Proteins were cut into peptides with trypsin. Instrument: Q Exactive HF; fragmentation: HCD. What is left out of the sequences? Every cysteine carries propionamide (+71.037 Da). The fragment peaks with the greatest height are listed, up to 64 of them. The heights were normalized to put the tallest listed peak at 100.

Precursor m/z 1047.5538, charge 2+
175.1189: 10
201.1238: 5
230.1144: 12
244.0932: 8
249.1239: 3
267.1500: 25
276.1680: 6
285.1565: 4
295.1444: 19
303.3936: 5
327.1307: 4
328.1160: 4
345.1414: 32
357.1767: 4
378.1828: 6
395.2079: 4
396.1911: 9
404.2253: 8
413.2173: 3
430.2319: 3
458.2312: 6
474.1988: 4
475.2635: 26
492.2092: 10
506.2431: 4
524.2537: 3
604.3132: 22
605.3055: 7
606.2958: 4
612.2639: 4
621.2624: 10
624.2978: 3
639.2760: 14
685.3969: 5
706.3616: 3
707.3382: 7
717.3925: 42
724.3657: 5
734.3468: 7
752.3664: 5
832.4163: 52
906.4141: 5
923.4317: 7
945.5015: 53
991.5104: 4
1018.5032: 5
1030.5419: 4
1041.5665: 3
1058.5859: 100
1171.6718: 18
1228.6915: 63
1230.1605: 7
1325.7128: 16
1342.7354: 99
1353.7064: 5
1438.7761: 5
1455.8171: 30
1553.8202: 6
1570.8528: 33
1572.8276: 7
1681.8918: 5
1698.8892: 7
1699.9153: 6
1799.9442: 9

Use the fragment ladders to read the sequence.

The precursor at m/z 1047.5538 with charge 2+ has a neutral mass of 2093.093 Da.

Here is the y series, read from the C-terminus and starting from water plus a proton (19.018):
y1 175.1189: +156.1011 = R
y2 276.1680: +101.0491 = T
y3 404.2253: +128.0573 = Q
y4 475.2635: +71.0382 = A
y5 604.3132: +129.0497 = E
y6 717.3925: +113.0793 = L/I
y7 832.4163: +115.0238 = D
y8 945.5015: +113.0852 = L/I
y9 1058.5859: +113.0844 = L/I
y10 1171.6718: +113.0859 = L/I
y11 1228.6915: +57.0197 = G
y12 1342.7354: +114.0439 = N
y13 1455.8171: +113.0817 = L/I
y14 1570.8528: +115.0357 = D
y16 1799.9442: +229.0914 = maybe Q + T; order not shown
How far from the last y ion to MH+? 294.16 = possibly F + F

From the N-terminus, the b series, with one proton (1.007) as its origin:
b2 295.1444: +294.1371 = possibly F + F
b3 396.1911: +101.0467 = T
b4 524.2537: +128.0626 = Q
b5 639.2760: +115.0223 = D
b6 752.3664: +113.0904 = L/I
b8 923.4317: +171.0653 = maybe G + N; order not shown

Result: <gap 294.1371>TQDLNGLLLDLEAQTR, incomplete where a mass is shown. I and L are not distinguished.

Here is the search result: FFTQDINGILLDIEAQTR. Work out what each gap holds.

294.1371 Da is FF, whose residues add up to 294.137.
Whole peptide: calculated 2093.079 Da, measured 2093.093.

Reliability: very high
Annotated peaks: 175.1189: y1 | 230.1144: int TQ | 244.0932: int QD | 249.1239: int FT | 267.1500: a2 | 276.1680: y2 | 285.1565: int ING | 295.1444: b2 | 327.1307: int TQD-H2O | 345.1414: int TQD | 357.1767: int QDI | 378.1828: b3-H2O | 396.1911: b3 | 404.2253: y3 | 458.2312: y4-NH3 | 475.2635: y4 | 492.2092: int FTQD | 506.2431: b4-H2O | 524.2537: b4 | 604.3132: y5 | 621.2624: b5-H2O | 639.2760: b5 | 717.3925: y6 | 724.3657: a6 | 734.3468: b6-H2O | 752.3664: b6 | 832.4163: y7 | 906.4141: b8-NH3 | 923.4317: b8 | 945.5015: y8 | 1018.5032: b9-H2O | 1041.5665: y9-NH3 | 1058.5859: y9 | 1171.6718: y10 | 1228.6915: y11 | 1325.7128: y12-NH3 | 1342.7354: y12 | 1438.7761: y13-NH3 | 1455.8171: y13 | 1553.8202: y14-NH3 | 1570.8528: y14 | 1681.8918: y15-NH3 | 1698.8892: y15 | 1799.9442: y16